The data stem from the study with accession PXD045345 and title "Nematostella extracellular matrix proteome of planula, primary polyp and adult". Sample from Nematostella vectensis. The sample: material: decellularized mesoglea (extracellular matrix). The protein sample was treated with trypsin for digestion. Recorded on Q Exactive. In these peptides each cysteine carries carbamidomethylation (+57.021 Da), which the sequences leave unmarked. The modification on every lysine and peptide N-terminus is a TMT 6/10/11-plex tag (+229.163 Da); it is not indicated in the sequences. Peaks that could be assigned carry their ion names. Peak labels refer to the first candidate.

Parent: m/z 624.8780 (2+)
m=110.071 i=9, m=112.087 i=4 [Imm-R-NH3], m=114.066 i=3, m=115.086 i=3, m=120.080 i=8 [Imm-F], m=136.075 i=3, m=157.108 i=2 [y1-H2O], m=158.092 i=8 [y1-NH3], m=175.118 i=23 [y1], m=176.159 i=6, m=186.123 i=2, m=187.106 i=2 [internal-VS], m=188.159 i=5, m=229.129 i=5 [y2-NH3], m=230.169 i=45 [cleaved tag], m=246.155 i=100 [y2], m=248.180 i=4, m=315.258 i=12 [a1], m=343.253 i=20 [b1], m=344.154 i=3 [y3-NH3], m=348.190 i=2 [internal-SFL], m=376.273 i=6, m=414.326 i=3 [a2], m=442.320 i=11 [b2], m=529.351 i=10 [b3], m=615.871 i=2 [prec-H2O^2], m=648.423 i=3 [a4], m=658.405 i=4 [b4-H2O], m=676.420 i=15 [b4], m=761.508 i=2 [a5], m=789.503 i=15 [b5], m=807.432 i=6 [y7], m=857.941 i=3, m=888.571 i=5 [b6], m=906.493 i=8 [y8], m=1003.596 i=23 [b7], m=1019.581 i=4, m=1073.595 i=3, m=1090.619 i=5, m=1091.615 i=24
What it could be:
- LVSFLVDAR (prob. 99%)
Modifications: only the fixed ones
Observed mass: 1247.741 Da
Order not fixed by the main ion series: none